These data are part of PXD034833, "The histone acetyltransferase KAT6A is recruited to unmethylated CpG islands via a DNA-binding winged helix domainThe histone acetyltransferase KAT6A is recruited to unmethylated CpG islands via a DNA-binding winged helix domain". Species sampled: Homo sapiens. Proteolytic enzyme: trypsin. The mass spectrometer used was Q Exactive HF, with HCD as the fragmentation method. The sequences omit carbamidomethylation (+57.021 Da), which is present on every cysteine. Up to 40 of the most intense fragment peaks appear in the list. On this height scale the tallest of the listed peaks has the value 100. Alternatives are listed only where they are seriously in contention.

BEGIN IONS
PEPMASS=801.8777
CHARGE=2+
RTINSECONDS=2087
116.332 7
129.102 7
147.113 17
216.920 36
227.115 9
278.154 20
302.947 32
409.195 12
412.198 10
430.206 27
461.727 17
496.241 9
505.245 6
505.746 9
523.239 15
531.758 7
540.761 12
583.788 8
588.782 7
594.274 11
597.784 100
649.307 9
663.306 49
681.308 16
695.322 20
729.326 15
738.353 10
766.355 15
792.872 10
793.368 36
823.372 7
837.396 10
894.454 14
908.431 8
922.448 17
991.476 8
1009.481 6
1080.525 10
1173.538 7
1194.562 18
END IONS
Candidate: SRADAGHAGVSANMMK
Match probability: 99%
Molecular formula: C63H107N23O22S2
Calculated monoisotopic mass: 1601.7402 Da
Precursor error: +0.4 ppm
Explained intensity: 81%
Bonds covered: 10 of 15
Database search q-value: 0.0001
From protein: Spindlin-1 (SPIN1, Q9Y657)
Species: Homo sapiens
Neutral mass: 1601.741 Da
Order not shown by the fragments: S1-D4, A5-H7
Peaks accounted for: [(147.113, "y(1)"), (278.154, "y(2)"), (409.195, "y(3)"), (523.239, "y(4)"), (594.274, "y(5)"), (681.308, "y(6)"), (837.396, "y(8)"), (908.431, "y(9)"), (1173.538, "y(12)"), (430.206, "b(4)"), (695.322, "b(7)"), (766.355, "b(8)"), (823.372, "b(9)"), (412.198, "b(9)++"), (922.448, "b(10)"), (461.727, "b(10)++"), (1009.481, "b(11)"), (505.245, "b(11)++"), (1080.525, "b(12)"), (540.761, "b(12)++"), (1194.562, "b(13)"), (597.784, "b(13)++"), (663.306, "b(14)++"), (129.102, "y(1)-H2O"), (227.115, "b(2)-NH3"), (991.476, "b(11)-H2O"), (496.241, "b(11)-H2O++"), (531.758, "b(12)-H2O++"), (588.782, "b(13)-H2O++"), (894.454, "a(10)"), (792.872, "parent-H2O++"), (793.368, "parent-NH3++")]